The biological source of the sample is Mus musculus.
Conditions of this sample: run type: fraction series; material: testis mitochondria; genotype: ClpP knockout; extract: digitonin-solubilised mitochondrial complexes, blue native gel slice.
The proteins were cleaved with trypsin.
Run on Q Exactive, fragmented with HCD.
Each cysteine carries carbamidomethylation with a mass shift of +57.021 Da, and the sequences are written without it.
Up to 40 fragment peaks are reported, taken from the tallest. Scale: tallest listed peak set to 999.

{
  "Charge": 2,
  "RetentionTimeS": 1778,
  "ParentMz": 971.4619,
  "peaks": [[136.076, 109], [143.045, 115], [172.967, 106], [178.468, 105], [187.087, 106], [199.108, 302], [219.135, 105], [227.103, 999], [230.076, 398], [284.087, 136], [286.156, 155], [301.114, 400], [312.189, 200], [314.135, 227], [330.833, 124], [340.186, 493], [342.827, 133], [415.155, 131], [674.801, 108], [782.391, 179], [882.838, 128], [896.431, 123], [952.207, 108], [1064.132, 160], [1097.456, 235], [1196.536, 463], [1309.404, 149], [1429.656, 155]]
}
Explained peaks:
mz,ion
219.135,y2
230.076,b2
301.114,b3
415.155,b4
1097.456,b10
1196.536,b11
284.087,b3-NH3
314.135,SPE internal
340.186,PEI internal
Candidates: {"NDANPETHAFVTSPEIVT": "90%"}
Theoretical neutral mass: 1940.9116 Da
Intensity explained: 42%
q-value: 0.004
Protein match: Aconitate hydratase, mitochondrial (Aco2, Q99KI0)
Taxon: Mus musculus
Neutral mass: 1940.909 Da